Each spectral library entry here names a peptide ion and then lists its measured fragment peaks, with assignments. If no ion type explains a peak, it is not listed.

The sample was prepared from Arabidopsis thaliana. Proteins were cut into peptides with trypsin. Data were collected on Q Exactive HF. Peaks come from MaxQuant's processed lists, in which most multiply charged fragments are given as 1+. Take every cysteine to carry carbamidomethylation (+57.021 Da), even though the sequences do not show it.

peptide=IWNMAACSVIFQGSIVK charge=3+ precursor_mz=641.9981
133.043 121 immonium C(cam)
147.113 122 y1
159.091 88 immonium W
159.113 42 int(SV-CO)
169.098 32 int(SV-H2O)
173.128 35 int(SI-CO)
183.113 16 int(SI-H2O)
185.165 104 int(VI-CO)
187.107 18 int(SV)
201.123 322 int(SI)
213.160 57 int(VI)
215.140 16 y4-NH3^2
233.165 85 int(IF-CO)
246.091 52 int(NM)
246.181 104 y2
261.160 51 int(IF)
272.175 104 a2
276.135 70 int(FQ)
300.169 121 b2
301.130 50 int(WN)
317.127 66 int(NMA)
357.210 27 int(GSIV)
359.266 42 y3
388.164 65 int(NMAA)
414.214 125 b3
432.173 18 int(WNM)
446.295 37 y4
503.318 332 y5
545.253 67 b4
599.263 19 b5-NH3
614.359 124 y6-NH3
616.292 293 b5
631.378 277 y6
659.333 16 a6
670.304 77 b6-NH3
687.327 301 b6
778.445 999 y7
847.352 25 b7
891.531 791 y8
916.379 107 b8-H2O
934.390 45 b8
990.597 85 y9
1015.457 34 b9-H2O
1033.464 19 b9
1077.626 118 y10
1308.681 20 y12
Conf.: 99%

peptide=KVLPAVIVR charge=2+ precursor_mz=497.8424
70.066 21 immonium P
72.081 63 immonium V
84.081 355 immonium K-NH3
86.097 136 immonium L/I
101.108 87 a1
175.119 74 y1
185.165 63 int(VL-CO)
200.176 24 a2
210.161 46 b2-H2O
211.144 81 b2-NH3
213.160 28 int(VL)
228.171 69 b2
313.258 66 a3
323.245 103 b3-H2O
324.226 46 b3-NH3
341.255 186 b3
381.251 22 int(VLPA)
486.341 21 y4
557.378 39 y5
654.430 999 y6
767.514 516 y7
866.583 179 y8
994.679 324 parent
Conf.: 99%

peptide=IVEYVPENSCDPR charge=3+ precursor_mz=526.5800
136.076 123 immonium Y
175.119 77 y1
185.165 210 a2
199.107 41 int(PE-CO)
201.123 104 int(VE-CO)
211.107 32 int(VE-H2O)
213.160 154 b2
227.103 80 int(PE)
229.118 53 int(VE)
255.145 34 y2-NH3
265.118 98 int(EY-CO)
272.172 999 y2
274.121 12 y4^2
275.101 19 int(EY-H2O)
293.113 131 int(EY)
341.144 56 int(PEN)
342.202 164 b3
387.199 11 y3
392.181 109 int(VEY)
428.180 21 int(PENS)
477.271 36 a4
479.193 22 y8-NH3^2
505.267 116 b4
547.228 32 y4
604.332 71 b5
634.256 65 y5
703.237 91 int(PENSCD)
748.304 94 y6
877.340 21 y7
956.387 20 y8-H2O
974.399 170 y8
Conf.: 99%

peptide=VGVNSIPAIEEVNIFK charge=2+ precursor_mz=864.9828
120.081 13 immonium F
129.102 18 a2
157.097 20 b2
169.097 17 int(PA)
184.072 12 int(NS-H2O)
202.082 23 int(NS)
211.144 16 int(IP)
214.119 26 int(VN)
256.166 26 b3
271.140 44 int(GVN)
282.180 34 int(IPA)
294.181 25 y2
297.156 44 int(NSI-H2O)
315.166 27 int(NSI)
358.172 36 int(GVNS)
370.208 48 b4
411.226 48 int(PAIE)
439.227 47 b5-H2O
440.217 19 b5-NH3
457.245 74 b5
521.308 43 y4
540.266 36 int(PAIEE)
542.330 54 a6
552.311 100 b6-H2O
570.324 31 b6
620.379 26 y5
639.331 46 int(PAIEEV)
749.421 22 y6
878.458 47 y7
991.540 30 y8
1062.588 23 y9
1142.597 30 y10-NH3
1159.635 999 y10
1272.712 37 y11
1359.751 40 y12
1473.795 29 y13
Conf.: 99%

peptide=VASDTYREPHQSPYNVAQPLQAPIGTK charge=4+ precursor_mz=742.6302
211.143 24 int(PL)
242.150 20 int(LQ)
265.118 12 int(TY)
305.183 18 y3
339.204 41 int(QPL)
375.165 23 int(PYN)
410.242 19 int(AQPL)
515.319 133 y5
586.356 89 y6
696.406 14 y7-H2O
714.418 101 y7
827.505 49 y8
922.418 43 b8
924.553 688 y9
1034.598 53 y10-H2O
1035.588 60 y10-NH3
1052.611 25 y10
1106.627 51 y11-NH3
1123.659 11 y11
1156.540 19 b10
1284.597 21 b11
1353.618 11 b12-H2O
1371.629 87 b12
1603.754 13 a14
1631.741 204 b14
1717.784 60 a15
1727.783 28 b15-H2O
1745.784 999 b15
1816.854 104 a16
1826.844 18 b16-H2O
1844.854 406 b16
1897.881 44 b17-H2O
1915.887 320 b17
2043.952 214 b18
Conf.: 99%